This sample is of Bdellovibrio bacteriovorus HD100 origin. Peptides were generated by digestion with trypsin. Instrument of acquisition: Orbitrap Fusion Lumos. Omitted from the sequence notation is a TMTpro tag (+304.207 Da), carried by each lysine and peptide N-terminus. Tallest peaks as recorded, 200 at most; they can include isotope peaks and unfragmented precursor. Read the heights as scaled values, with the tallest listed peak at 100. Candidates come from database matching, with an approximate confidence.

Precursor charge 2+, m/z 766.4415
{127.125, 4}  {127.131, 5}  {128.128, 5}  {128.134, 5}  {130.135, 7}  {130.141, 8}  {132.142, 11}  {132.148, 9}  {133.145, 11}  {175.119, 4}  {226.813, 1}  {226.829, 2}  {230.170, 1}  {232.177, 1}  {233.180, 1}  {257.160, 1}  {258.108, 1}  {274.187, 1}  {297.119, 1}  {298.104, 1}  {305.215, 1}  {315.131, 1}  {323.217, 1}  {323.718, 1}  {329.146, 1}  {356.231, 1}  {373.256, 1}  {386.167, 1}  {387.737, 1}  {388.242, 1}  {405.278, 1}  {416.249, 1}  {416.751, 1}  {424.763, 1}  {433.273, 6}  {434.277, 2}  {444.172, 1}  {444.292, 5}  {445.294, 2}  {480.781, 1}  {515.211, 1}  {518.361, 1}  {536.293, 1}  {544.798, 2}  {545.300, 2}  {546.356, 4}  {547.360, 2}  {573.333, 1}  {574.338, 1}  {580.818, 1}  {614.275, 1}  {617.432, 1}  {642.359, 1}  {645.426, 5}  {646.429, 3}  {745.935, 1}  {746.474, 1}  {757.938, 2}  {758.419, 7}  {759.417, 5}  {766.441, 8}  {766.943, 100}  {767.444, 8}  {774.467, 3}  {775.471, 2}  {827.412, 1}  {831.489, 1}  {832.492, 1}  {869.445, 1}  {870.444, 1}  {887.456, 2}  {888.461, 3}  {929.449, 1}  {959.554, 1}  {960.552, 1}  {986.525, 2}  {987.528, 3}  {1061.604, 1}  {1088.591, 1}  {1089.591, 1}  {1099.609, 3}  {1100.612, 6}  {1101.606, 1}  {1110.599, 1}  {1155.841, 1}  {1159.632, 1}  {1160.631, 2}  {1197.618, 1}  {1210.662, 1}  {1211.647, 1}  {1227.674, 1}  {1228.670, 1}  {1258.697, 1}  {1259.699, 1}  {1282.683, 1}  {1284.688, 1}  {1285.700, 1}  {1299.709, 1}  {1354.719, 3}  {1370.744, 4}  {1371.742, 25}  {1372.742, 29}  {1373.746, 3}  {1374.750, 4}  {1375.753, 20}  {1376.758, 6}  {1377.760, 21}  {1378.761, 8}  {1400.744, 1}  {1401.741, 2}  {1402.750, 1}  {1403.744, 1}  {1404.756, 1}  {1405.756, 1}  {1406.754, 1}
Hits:
1. QLVEGQEAVVR (prob. 0.99)
Mods: only the fixed ones
Molecular formula: C60[13C]7H115N17[15N]2O21
Theoretical neutral mass: 1530.8690 Da
Matched intensity: 34%
Bond coverage: 10 of 10
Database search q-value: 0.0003
Protein: Probable DNA-binding stress protein (Bd1236, Q6MNL2)
Protein positions: 117-127
Peak assignments:
- y1 +R, 175.12
- y2 +V, 274.19
- y3 +V, 373.26
- y4 +A, 444.29
- y5 +E, 573.33
- y7 +GQ, 758.42
- y8 +E, 887.46
- y9 +V, 986.53
- y10 +L, 1099.61
- b1 +Q, 433.27
- b2 +L, 546.36
- b3 +V, 645.43
- b4 +E, 774.47
- b5 +G, 831.49
- b6 +Q, 959.55
- b7 +E, 1088.59
- b8 +A, 1159.63
- b9 +V, 1258.70
- y2-17, 257.16
- y3-17, 356.23
- y8-18, 869.45
- a1, 405.28
- a2, 518.36
- a3, 617.43
- a4, 746.47
- precursor(2+), 766.44
- internal-EGQ-18, 297.12
- internal-EGQ, 315.13
- internal-QEA, 329.15
- internal-GQEA, 386.17
- internal-EGQE, 444.17
- cleaved tag, 305.22
- tag reporter, 127.13
- tag reporter, 127.13
- tag reporter, 128.13
- tag reporter, 128.13
- tag reporter, 130.14
- tag reporter, 130.14
- tag reporter, 132.14
- tag reporter, 132.15
- tag reporter, 133.15
- b1 iso1, 434.28
- y4 iso1, 445.29
- b2 iso1, 547.36
- y5 iso1, 574.34
- b3 iso1, 646.43
- y7 iso1, 759.42
- b4 iso1, 775.47
- b5 iso1, 832.49
- b6 iso1, 960.55